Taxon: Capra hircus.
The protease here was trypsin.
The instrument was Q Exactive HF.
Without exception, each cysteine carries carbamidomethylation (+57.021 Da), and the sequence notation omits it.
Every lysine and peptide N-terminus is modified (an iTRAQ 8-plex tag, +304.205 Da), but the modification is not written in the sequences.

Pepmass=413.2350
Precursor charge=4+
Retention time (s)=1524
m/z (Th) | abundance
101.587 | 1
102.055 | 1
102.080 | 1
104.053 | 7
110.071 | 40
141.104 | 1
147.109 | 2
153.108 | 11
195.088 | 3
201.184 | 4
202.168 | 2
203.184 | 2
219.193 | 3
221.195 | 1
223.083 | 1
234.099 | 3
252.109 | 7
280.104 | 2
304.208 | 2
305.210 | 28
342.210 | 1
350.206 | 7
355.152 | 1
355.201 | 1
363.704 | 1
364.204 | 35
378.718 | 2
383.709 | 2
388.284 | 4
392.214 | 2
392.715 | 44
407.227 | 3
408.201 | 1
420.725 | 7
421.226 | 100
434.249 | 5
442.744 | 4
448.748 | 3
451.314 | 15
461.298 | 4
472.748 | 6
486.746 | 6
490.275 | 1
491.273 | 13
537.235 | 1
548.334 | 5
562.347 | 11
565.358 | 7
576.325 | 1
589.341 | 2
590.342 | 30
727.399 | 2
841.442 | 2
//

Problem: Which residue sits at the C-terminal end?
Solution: K, that is, lysine.

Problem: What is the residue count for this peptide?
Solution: A total of 10 residues.

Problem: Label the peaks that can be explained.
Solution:
| m/z | ion |
|---|---|
| 451.31 | y1 |
| 565.36 | y2 |
| 434.25 | b1 |
| 491.27 | b2 |
| 590.34 | b3 |
| 727.40 | b4 |
| 364.20 | b4(2+) |
| 392.72 | b5(2+) |
| 841.44 | b6 |
| 421.23 | b6(2+) |
| 486.75 | b7(2+) |
| 548.33 | y2-NH3 |
| 355.20 | b4-H2O(2+) |
| 383.71 | b5-H2O(2+) |
| 562.35 | a3 |
| 195.09 | int. HG |
| 252.11 | int. HGG |
| 102.06 | immonium E |
| 104.05 | immonium M |
| 110.07 | immonium H |
| 305.21 | tag ion |

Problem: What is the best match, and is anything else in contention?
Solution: EGVHGGMINK
Estimated confidence: 99%

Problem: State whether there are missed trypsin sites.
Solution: None present.